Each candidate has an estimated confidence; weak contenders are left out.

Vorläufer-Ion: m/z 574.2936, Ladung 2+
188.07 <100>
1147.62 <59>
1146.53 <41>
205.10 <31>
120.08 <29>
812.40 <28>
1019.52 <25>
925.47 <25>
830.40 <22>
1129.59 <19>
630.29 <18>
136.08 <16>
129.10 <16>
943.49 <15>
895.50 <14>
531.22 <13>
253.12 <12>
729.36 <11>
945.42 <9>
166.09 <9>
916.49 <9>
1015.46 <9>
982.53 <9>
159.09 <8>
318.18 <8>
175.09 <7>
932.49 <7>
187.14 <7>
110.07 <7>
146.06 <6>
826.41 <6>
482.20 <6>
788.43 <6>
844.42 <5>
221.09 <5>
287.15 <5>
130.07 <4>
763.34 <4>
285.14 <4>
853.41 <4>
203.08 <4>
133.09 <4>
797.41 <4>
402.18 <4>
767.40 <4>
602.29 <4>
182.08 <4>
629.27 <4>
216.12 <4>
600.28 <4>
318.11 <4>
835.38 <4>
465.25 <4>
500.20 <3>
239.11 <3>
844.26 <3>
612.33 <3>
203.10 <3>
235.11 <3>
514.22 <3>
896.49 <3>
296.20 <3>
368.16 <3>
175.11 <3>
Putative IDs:
* YTHEVVTLW (99%)
Mods: none; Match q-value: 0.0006; Residues whose order the peaks leave open: Y1-H3
Identified fragments: H immonium at 110.07 | Y immonium at 136.08 | W immonium at 159.09 | y1 at 205.10 | y2 at 318.18 | int(THE) at 368.16 | b3 at 402.18 | b4 at 531.22 | a5 at 602.29 | b5 at 630.29 | b6 at 729.36 | b7-H2O at 812.40 | b7 at 830.40 | b8-H2O at 925.47 | b8 at 943.49

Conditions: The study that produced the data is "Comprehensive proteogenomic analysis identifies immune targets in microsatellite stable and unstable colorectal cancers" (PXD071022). The analysed material came from Homo sapiens. Experimental condition: material: primary tumor tissue (colon); clinical group: colorectal adenocarcinoma; extract: HLA class I peptides (W6/32 immunoprecipitation). Undigested sample; no protease applied. The spectra were recorded on Orbitrap Ascend.